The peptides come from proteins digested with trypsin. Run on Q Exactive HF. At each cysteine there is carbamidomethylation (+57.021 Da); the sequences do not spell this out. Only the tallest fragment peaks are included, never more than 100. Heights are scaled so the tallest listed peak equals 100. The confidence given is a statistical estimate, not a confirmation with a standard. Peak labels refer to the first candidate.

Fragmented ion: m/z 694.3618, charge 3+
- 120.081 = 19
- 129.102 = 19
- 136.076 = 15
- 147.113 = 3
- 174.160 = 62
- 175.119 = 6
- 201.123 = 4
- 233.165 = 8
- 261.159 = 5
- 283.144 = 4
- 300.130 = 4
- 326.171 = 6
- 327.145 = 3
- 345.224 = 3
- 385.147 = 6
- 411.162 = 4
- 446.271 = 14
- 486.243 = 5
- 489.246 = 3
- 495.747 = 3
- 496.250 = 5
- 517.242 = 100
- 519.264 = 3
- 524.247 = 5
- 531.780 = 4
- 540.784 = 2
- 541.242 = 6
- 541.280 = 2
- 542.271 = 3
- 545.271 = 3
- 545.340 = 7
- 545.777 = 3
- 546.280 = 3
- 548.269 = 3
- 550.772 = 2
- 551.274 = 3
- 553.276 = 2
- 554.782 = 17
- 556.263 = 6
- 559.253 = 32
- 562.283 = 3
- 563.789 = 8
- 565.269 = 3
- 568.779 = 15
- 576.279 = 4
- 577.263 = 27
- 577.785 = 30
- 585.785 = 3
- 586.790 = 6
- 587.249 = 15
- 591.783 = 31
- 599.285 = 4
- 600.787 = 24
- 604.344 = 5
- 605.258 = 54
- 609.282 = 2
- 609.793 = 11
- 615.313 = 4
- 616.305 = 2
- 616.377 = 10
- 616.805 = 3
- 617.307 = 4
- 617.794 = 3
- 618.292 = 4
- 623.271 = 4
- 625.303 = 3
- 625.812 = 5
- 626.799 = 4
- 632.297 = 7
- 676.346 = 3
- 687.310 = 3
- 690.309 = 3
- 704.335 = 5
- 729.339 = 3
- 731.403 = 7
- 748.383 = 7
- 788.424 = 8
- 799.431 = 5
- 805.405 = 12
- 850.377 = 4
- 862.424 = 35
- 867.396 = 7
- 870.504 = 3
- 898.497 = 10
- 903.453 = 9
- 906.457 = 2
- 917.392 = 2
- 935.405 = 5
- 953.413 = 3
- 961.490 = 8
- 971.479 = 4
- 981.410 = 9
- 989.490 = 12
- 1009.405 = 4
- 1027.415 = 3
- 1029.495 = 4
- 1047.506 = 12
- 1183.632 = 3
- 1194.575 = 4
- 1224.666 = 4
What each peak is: y1 +K at 147.113, y8 at 748.383, y10 +GG at 862.424, y11 +V at 961.490, b2 +FL at 261.159, b8 at 805.405, b9 +T at 906.457, y1-H2O at 129.102, b10-H2O at 989.490, a2 at 233.165, F immonium at 120.081
Putative IDs:
#1 FLGTLSDATTIVGGGDSTAAVK (90%)
Mods: none
Chemical formula: C90H149N23O33
Precursor error: -2.5 ppm
Cleavages seen: 7 of 21
Observed mass: 2080.064 Da
Residues whose order the peaks leave open: F1-L2, G3-A8, T10-I11, G15-V21
Likely co-fragmented peptide: RIEELTGVPIDIISTGPDR, 3+, precursor 694.38. Ions: y1 at 175.119, y6 at 632.297, b7 at 799.431, b8 at 898.497, y11 at 1183.632